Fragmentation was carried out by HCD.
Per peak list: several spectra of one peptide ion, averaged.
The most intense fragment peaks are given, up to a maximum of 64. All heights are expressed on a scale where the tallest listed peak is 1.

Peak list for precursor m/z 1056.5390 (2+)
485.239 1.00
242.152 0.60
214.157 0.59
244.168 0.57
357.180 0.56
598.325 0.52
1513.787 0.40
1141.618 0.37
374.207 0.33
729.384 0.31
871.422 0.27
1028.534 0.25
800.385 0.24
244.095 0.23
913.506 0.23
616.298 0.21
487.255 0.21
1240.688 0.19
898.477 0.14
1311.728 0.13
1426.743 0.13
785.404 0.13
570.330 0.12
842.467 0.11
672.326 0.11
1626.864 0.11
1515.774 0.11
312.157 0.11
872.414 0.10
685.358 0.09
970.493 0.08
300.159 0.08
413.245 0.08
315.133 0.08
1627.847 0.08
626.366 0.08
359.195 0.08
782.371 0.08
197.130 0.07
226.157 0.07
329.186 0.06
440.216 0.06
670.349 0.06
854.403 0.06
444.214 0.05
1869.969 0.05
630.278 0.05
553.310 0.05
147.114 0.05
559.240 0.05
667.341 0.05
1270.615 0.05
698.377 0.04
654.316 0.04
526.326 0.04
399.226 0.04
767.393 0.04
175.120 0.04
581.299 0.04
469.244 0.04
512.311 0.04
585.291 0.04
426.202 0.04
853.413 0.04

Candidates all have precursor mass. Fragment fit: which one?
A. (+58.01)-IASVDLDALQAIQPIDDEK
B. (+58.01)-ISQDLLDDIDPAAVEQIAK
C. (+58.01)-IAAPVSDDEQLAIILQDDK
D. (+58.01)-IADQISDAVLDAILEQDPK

D
Count the b and y ions that match: 3 for A, 1 for B, 3 for C and 18 for D.

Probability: 99%
Peak annotations:
* 147.114 = y1
* 226.157 = y2-H2O
* 244.168 = y2
* 300.159 = internal LDA
* 315.133 = internal ADQ
* 329.186 = internal QIS
* 357.180 = internal DQI
* 359.195 = y3
* 399.226 = internal DAVL
* 413.245 = internal LDAI
* 444.214 = internal DQIS
* 469.244 = y4-H2O
* 487.255 = y4
* 581.299 = b5-H2O
* 616.298 = y5
* 729.384 = y6
* 842.467 = y7
* 854.403 = b8-H2O
* 872.414 = b8
* 913.506 = y8
* 1028.534 = y9
* 1141.618 = y10
* 1240.688 = y11
* 1270.615 = b12
* 1311.728 = y12
* 1426.743 = y13
* 1513.787 = y14
* 1626.864 = y15
* 1627.847 = y15 13C
* 1869.969 = y17